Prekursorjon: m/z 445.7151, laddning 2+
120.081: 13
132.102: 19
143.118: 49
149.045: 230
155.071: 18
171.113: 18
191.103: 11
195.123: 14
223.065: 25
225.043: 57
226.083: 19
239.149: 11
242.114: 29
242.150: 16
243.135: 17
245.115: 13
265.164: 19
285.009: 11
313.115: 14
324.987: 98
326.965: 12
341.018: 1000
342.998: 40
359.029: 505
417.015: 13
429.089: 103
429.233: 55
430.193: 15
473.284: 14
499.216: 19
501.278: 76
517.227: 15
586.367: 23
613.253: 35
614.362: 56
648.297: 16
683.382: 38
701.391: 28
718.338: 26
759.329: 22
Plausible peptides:
1. VADSGSNQL (90%)
Calculated monoisotopic mass: 889.4141 Da; Precursor mass error: +1.7 ppm; Matched intensity: 8%; Cleavages seen: 4 of 8; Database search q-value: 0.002; Order taken from the database: V1-A2, D3-G5, N7-Q8
Labelled peaks: 132.10 is y1, 143.12 is a2, 171.11 is b2, 242.15 is y2-H2O, 243.14 is y2-NH3, 430.19 is b5, 499.22 is b6-H2O, 517.23 is b6, 613.25 is b7-H2O, 759.33 is b8

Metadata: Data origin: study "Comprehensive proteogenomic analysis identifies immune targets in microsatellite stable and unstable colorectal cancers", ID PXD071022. Biological source: Homo sapiens. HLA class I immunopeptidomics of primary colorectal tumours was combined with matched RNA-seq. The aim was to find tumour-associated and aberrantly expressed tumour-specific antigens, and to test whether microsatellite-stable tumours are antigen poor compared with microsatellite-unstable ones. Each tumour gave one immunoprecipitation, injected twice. Experimental condition: material: primary tumor tissue (large intestine); clinical group: colorectal adenocarcinoma; extract: HLA class I peptides (W6/32 immunoprecipitation). Protease treatment was omitted before the peptides were measured. Mass spectrometer used: Orbitrap Ascend.